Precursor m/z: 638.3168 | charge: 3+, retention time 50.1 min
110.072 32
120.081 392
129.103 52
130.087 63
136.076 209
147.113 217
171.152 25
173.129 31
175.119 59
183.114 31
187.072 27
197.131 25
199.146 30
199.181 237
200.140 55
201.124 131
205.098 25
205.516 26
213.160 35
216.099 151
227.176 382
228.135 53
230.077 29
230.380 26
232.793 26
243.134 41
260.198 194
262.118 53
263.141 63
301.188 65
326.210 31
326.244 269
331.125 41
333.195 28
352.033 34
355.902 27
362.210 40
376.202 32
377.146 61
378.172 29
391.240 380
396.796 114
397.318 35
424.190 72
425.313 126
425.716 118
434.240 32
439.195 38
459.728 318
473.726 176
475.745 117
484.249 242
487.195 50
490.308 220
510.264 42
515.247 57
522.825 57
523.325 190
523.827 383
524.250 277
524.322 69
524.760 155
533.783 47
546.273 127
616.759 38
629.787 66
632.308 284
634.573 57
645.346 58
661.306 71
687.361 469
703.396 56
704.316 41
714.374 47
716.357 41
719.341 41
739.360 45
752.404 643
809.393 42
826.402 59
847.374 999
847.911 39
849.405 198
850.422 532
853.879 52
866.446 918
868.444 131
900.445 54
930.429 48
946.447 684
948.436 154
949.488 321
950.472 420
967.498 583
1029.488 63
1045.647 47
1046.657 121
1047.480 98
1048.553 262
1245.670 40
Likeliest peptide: GGFVHYGEVTNDFVMLK
Probability: 0.99
Mods: none; Molecular formula: C88H129N21O25S; Calculated mass: 1911.9189 Da; Share of listed intensity explained: 62%; Backbone bonds with an ion: 10 of 16; Source protein: Large ribosomal subunit protein uL3 (RPL3, P39023); Position in protein: 318-334; Residues whose order the peaks leave open: G1-F3, V4-Y6, G7-E8, D12-F13
Peaks accounted for:
847.374	b8
866.446	y7
946.447	b9
752.404	y6
967.498	y8
950.472	y8-NH3
120.081	Imm-F
391.240	y3
949.488	y8-H2O
632.308	precursor-H2O³⁺
524.250	b10²⁺
1048.553	y9-H2O
484.249	y8²⁺
490.308	y4
147.113	y1
136.076	Imm-Y
849.405	y7-NH3
260.198	y2
473.726	b9²⁺
216.099	int(TN)
201.124	int(VT)
475.745	y8-NH3²⁺
1047.480	b10
424.190	b8²⁺
661.306	b6
629.787	b12-H2O²⁺
1029.488	b10-H2O
130.087	y1-NH3
377.146	int(NDF)
826.402	y14²⁺
515.247	b10-H2O²⁺
262.118	b3
129.103	y1-H2O
487.195	int(HYGE)
533.783	y9²⁺
331.125	int(TND)
110.072	Imm-H
183.114	int(VT-H2O)
173.129	int(VT-CO)
230.077	int(ND)
187.072	int(GE)
205.098	int(GF)

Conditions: This one is from Homo sapiens. Fragmentation = HCD.